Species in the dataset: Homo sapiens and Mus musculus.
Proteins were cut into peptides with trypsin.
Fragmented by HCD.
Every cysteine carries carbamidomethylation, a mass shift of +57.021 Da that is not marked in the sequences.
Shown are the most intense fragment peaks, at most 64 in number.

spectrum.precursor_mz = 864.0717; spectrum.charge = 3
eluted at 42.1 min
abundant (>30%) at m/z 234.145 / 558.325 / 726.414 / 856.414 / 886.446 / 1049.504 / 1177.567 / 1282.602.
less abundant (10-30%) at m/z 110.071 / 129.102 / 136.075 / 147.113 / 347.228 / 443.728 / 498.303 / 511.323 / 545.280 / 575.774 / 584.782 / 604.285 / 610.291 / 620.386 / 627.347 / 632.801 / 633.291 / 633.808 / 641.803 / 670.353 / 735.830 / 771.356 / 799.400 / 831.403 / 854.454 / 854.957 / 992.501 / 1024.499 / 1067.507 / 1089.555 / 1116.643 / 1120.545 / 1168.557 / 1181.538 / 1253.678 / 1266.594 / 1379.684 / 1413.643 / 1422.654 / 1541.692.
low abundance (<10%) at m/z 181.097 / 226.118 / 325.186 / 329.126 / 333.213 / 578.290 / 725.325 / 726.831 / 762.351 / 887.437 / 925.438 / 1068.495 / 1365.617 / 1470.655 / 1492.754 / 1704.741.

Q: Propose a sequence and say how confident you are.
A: RLLDGDEGPNTGGMGAYCPAPQVSK
Estimated confidence: very high, 99%

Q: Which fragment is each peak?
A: 147.113: y(1) | 234.145: y(2) | 333.213: y(3) | 558.325: y(5) | 726.414: y(7) | 886.446: y(8) | 443.728: y(8)(2+) | 1049.504: y(9) | 1120.545: y(10) | 1177.567: y(11) | 1365.617: y(13) | 1422.654: y(14) | 762.351: y(15)(2+) | 498.303: b(4) | 670.353: b(6) | 799.400: b(7) | 856.414: b(8) | 1067.507: b(10) | 1168.557: b(11) | 584.782: b(11)(2+) | 1282.602: b(13) | 641.803: b(13)(2+) | 1413.643: b(14) | 1470.655: b(15) | 735.830: b(15)(2+) | 1541.692: b(16) | 771.356: b(16)(2+) | 129.102: y(1)-H2O | 575.774: b(11)-H2O(2+) | 604.285: b(12)-H2O(2+) | 632.801: b(13)-H2O(2+) | 633.291: b(13)-NH3(2+) | 726.831: b(15)-H2O(2+) | 226.118: int PQ | 325.186: int PQV | 329.126: int CPA | 136.075: immonium Y

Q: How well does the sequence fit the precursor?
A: A theoretical m/z of 864.0723 puts the error at -0.7 ppm.